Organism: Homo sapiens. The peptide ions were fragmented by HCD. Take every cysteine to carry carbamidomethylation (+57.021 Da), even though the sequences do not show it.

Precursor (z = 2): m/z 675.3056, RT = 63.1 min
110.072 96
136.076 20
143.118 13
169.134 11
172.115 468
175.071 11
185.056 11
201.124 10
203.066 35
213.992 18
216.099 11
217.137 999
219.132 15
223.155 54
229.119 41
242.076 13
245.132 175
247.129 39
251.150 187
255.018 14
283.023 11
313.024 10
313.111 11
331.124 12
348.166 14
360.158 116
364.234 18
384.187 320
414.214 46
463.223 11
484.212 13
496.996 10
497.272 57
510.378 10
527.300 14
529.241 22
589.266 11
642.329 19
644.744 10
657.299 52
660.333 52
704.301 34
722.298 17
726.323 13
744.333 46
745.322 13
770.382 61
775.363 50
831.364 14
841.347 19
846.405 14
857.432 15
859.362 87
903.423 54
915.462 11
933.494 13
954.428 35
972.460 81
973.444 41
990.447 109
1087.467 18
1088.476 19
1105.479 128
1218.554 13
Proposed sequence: MLDSGADYLHLD
Confidence in the match: confident
PTMs: none
Chemical formula: C58H88N14O21S
Theoretical neutral mass: 1348.5969 Da
Intensity explained: 69%
Bond coverage: 10 of 11
Measured neutral mass: 1348.597 Da
Annotated peaks: [(247.129, "y2"), (384.187, "y3"), (497.272, "y4"), (660.333, "y5"), (775.363, "y6"), (846.405, "y7"), (903.423, "y8"), (990.447, "y9"), (1105.479, "y10"), (1218.554, "y11"), (245.132, "b2"), (360.158, "b3"), (229.119, "y2-H2O"), (642.329, "y5-H2O"), (1087.467, "y10-H2O"), (217.137, "a2"), (175.071, "internal DS-CO"), (185.056, "internal DS-H2O"), (203.066, "internal DS"), (216.099, "internal SGA"), (223.155, "internal LH-CO"), (251.150, "internal LH"), (331.124, "internal DSGA"), (364.234, "internal LHL"), (414.214, "internal YLH"), (527.300, "internal YLHL"), (529.241, "internal DYLH"), (110.072, "imm H"), (136.076, "imm Y"), (1088.476, "y10-H2O iso1")]